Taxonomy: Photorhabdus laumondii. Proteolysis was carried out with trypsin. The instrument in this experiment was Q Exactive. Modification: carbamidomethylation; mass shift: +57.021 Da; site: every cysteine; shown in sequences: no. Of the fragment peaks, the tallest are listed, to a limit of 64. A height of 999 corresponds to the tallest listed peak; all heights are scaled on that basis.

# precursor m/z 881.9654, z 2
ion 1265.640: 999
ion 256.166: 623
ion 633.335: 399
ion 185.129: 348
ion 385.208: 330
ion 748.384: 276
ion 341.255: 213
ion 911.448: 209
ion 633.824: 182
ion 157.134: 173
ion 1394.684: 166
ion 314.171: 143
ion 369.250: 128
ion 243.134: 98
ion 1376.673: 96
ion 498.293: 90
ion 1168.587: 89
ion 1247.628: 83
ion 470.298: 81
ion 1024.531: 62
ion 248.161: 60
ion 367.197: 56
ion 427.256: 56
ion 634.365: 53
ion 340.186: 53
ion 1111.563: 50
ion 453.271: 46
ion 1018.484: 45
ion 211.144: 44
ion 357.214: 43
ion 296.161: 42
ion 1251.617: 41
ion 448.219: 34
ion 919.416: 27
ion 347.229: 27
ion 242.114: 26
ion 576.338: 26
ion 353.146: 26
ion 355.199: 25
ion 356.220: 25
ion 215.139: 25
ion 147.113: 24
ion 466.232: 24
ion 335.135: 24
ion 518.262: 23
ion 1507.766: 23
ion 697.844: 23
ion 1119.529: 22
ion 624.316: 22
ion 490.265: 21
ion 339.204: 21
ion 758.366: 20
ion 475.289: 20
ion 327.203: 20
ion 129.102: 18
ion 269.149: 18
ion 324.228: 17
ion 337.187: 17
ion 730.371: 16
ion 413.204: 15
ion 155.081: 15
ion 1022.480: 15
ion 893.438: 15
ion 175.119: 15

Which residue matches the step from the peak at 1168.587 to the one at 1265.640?
The spacing of 97.053 matches proline (P), whose residue mass is 97.053.

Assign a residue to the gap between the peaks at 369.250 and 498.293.
The step is 129.043; glutamate (E) has residue mass 129.043 and matches it.

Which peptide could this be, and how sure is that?
1) LAAIEPGSLYN[Deamidated]GTQVTK | 85%

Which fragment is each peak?
y1 = 147.11, y2 = 248.16, y3 = 347.23, y4 = 475.29, y5 = 576.34, y7 = 748.38, y8 = 911.45, y9 = 1024.53, y10 = 1111.56, y11 = 1168.59, y12 = 1265.64, y13 = 1394.68, y13(2+) = 697.84, y14 = 1507.77, b2 = 185.13, b3 = 256.17, b4 = 369.25, b5 = 498.29, y1-18 = 129.10, y7-18 = 730.37, y8-18 = 893.44, y12-18 = 1247.63, y12-18(2+) = 624.32, y13-18 = 1376.67, a2 = 157.13, a4 = 341.26, a5 = 470.30, internal PG = 155.08, internal IE-28 = 215.14, internal PGS = 242.11, internal IE = 243.13, internal AIE-18 = 296.16, internal AIE = 314.17, internal IEP = 340.19, internal PGSL = 355.20, internal AAIE = 385.21, internal PGSLY = 518.26

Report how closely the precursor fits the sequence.
The calculated value is m/z 881.9647, and the resulting error is +0.8 ppm.

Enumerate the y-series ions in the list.
y1, y2, y3, y4, y5, y7, y8, y9, y10, y11, y12, y13 and y14.